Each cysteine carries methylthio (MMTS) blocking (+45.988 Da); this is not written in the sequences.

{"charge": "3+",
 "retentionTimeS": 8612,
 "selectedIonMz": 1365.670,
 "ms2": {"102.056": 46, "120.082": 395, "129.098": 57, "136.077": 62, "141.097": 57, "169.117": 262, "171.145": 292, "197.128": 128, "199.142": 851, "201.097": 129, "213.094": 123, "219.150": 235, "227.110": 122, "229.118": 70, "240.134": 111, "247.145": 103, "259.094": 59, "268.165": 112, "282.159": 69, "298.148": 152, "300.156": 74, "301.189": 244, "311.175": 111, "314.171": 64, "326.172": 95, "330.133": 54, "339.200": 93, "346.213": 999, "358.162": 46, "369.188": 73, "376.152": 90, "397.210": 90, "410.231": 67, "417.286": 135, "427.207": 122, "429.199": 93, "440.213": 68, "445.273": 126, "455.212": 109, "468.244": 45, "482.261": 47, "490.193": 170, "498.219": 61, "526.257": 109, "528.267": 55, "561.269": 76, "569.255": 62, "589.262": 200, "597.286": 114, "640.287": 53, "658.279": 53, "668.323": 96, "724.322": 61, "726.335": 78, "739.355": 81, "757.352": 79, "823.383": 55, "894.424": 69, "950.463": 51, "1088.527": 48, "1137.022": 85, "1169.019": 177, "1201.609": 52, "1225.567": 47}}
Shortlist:
  VVFVPDYNVSVAELLIPASDLSEHISTAGM[Oxidation]EASGTSNMK	0.55
Annotated peaks:
ion	m/z
y7+	724.322
y23++	1169.019
y24++	1225.567
b2+	199.142
b3+	346.213
b4+	445.273
y23-CH4SO++	1137.022
b11-H2O+	1201.609
a2+	171.145
a4+	417.286
int. VAE	300.156
int. AEL	314.171
int. PDYN	490.193
int. PDYNV	589.262
imm(F)	120.082
imm(Y)	136.077

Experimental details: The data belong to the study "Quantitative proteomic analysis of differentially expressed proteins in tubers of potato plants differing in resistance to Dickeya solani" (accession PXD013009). The sample was sourced from Solanum tuberosum. The digestion used trypsin. Instrument used: Q Exactive.